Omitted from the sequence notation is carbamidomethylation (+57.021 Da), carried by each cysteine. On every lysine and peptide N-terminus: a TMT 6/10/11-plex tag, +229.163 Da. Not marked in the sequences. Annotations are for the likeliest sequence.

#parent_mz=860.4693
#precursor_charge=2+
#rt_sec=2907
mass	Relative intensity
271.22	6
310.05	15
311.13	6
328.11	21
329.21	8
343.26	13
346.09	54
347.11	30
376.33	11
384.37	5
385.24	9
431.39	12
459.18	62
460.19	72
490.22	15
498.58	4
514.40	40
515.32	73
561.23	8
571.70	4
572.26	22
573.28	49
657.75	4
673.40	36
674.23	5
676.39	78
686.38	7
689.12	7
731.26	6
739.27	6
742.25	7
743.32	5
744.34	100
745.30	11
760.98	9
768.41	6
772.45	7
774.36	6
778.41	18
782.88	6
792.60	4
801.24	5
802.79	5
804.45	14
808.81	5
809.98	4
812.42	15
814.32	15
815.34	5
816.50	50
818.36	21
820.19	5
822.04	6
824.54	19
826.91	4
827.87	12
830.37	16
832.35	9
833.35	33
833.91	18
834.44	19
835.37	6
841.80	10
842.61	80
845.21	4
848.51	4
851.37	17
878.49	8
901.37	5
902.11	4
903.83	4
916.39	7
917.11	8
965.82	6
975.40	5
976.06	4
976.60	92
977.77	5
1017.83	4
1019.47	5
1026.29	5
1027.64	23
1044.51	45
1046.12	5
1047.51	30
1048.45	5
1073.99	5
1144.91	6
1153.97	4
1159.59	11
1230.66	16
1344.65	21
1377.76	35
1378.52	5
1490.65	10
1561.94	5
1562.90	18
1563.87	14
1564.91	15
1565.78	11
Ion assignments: 376.33 (y1), 673.40 (y4), 744.34 (y5), 916.39 (y7), 459.18 (y7 2+), 1044.51 (y8), 1159.59 (y9), 1230.66 (y10), 1377.76 (y11), 343.26 (b1), 490.22 (b2), 561.23 (b3), 676.39 (b4), 804.45 (b5), 976.60 (b7), 1047.51 (b8), 1344.65 (b11), 851.37 (prec-H2O 2+), 674.23 (y4 isotope), 745.30 (y5 isotope), 977.77 (b7 isotope), 1048.45 (b8 isotope)
Interpretation: LFADQGDAPAEK - confident, 99%
Modifications: only the fixed ones
Chemical formula: C71[13C]8H124N16[15N]2O24
Monoisotopic mass: 1718.9245 Da
Precursor error: -0.3 ppm
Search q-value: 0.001
Precursor neutral mass: 1718.924 Da
Residues whose order the peaks leave open: G6-D7, P9-E11

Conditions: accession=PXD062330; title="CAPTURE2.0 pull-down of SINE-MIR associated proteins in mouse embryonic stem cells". The material is from Mus musculus. Experimental condition: strain: embryonic stem cells; material: cells; extract: CAPTURE2.0 biotin pull-down (biotinylated dCas9 with MIR-targeting sgRNAs). Digestion enzyme: trypsin. Instrument = Orbitrap Eclipse; fragmentation = CID. Expect fragment mass errors of up to 0.5 m/z.